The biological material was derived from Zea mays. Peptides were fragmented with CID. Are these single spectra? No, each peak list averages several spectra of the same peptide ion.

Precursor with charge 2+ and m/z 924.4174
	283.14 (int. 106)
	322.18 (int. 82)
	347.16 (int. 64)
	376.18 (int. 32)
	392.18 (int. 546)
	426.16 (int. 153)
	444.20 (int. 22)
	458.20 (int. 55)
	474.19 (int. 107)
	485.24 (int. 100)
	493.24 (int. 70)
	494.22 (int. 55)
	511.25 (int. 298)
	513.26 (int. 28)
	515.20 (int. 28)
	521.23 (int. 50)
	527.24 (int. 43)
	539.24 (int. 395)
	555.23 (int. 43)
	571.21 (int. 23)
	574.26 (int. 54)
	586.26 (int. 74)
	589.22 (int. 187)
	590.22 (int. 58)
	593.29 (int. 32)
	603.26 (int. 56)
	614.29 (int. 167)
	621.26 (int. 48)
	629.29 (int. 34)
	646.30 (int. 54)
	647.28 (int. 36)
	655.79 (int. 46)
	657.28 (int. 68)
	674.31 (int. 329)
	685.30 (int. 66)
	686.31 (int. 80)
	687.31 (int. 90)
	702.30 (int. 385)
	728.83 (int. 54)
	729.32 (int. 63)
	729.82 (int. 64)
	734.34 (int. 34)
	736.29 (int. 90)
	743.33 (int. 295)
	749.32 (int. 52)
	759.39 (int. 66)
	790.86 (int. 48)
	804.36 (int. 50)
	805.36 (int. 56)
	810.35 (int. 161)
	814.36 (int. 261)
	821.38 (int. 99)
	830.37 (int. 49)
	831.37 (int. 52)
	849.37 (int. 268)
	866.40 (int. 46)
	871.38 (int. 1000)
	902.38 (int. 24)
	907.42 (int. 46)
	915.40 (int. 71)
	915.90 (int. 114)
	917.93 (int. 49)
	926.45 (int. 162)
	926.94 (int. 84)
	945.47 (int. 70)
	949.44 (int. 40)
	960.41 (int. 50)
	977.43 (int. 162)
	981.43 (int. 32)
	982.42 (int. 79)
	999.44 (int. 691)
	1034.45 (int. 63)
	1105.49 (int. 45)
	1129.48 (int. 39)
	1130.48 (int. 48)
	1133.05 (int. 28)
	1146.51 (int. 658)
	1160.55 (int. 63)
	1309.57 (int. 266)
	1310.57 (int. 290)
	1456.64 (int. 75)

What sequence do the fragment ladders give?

Precursor m/z = 924.4174, charge = 2+, neutral mass = 1846.820 Da.

y ladder, read from the C-terminal end, beginning with water plus a proton (19.018):
y2 322.18: +303.16 = possibly F + R (order not shown)
y3 485.24: +163.06 = Y
y4 614.29: +129.05 = E
y5 743.33: +129.04 = E
y6 814.36: +71.03 = A
y7 871.38: +57.02 = G
y8 999.44: +128.06 = Q
y9 1146.51: +147.07 = F
y10 1309.57: +163.06 = Y
y11 1456.64: +147.07 = F
From the end of the y ladder to the whole peptide (MH+): 391.19 = a gap (residues unknown)

b-ion ladder, read starting at the N-terminus, from a single proton (1.007):
b? 392.18: +391.17 = a gap (residues unknown)
b? 539.24: +147.06 = F
b? 702.30: +163.06 = Y
b? 849.37: +147.07 = F
b? 977.43: +128.06 = Q
b? 1034.45: +57.02 = G
b? 1105.49: +71.04 = A

These steps get as far as <gap 391.17>FYFQGAEEY<gap 303.16>, leaving the gaps open.

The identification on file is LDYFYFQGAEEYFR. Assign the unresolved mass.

391.17 = LDY (calculated 391.174)
303.16 = FR (calculated 303.170)
Peptide mass: 1846.820 Da (calculated).

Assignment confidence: high, 99%
Fragment annotation:
ion	m/z
y2	322.18
b3	392.18
int. DYF	426.16
int. FYF	458.20
int. YFY	474.19
y3	485.24
a4	511.25
b4-H2O	521.23
b4	539.24
int. FYFQ	586.26
int. DYFY	589.22
int. DYFY 13C	590.22
y4	614.29
int. YFYF	621.26
a5	674.31
b5	702.30
y11++	728.83
y11++ 13C	729.32
y11++ 13C2	729.82
y5	743.33
y12++	810.35
y6	814.36
a6	821.38
b6-H2O	831.37
b6	849.37
y7	871.38
p-H2O++	915.40
p-NH3++	915.90
a7	949.44
b7-NH3	960.41
b7	977.43
y8-H2O	981.43
y8-NH3	982.42
y8	999.44
b8	1034.45
b9	1105.49
y9-NH3	1129.48
y9-NH3 13C	1130.48
y9	1146.51
y10	1309.57
y10 13C	1310.57
y11	1456.64